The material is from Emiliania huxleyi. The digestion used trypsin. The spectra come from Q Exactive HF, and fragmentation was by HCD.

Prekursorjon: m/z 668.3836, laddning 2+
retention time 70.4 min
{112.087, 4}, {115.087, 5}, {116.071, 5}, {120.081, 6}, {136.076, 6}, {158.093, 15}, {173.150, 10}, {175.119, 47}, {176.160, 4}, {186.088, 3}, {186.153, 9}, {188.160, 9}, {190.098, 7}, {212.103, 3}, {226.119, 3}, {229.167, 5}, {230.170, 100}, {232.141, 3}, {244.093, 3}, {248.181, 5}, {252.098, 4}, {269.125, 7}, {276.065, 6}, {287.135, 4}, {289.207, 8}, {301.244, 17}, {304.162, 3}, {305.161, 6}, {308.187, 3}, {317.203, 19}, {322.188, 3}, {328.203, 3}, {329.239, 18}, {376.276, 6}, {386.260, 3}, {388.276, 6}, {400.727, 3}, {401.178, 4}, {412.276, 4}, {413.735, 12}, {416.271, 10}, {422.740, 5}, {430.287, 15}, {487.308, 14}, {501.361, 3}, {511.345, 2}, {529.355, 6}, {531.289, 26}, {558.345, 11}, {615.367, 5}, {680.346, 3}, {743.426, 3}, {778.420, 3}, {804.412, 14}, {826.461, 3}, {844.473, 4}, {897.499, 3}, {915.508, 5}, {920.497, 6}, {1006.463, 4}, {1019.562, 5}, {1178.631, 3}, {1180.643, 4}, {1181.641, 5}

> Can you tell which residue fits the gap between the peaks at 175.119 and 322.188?
Between the peaks lies a gap of 147.069, matching phenylalanine (F), for which the residue mass is 147.068.

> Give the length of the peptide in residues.
Residue count: 11.

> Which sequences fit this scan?
(+229.16)-SVAAGQTAVFR
Reliability: near certain
Also possible: none close

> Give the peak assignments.
112.087 [R-NH3 immonium]; 120.081 [F immonium]; 158.093 [y1-NH3]; 175.119 [y1]; 230.170 [cleaved tag]; 269.125 [internal-GQT-H2O]; 287.135 [internal-GQT]; 289.207 [a1]; 305.161 [y2-NH3]; 317.203 [b1]; 322.188 [y2]; 388.276 [a2]; 416.271 [b2]; 487.308 [b3]; 558.345 [b4]; 615.367 [b5]; 743.426 [b6]; 778.420 [y7]; 826.461 [b7-H2O]; 844.473 [b7]; 897.499 [b8-H2O]; 915.508 [b8]; 920.497 [y9]; 1019.562 [y10]
Probably co-isolated: (+229.16)-VTVC(+57.02)DLNER (2+, m/z 667.85): 304.162 [y2]; 430.287 [b2]; 529.355 [b3]; 531.289 [y4]; 804.412 [b5]; 1006.463 [y8]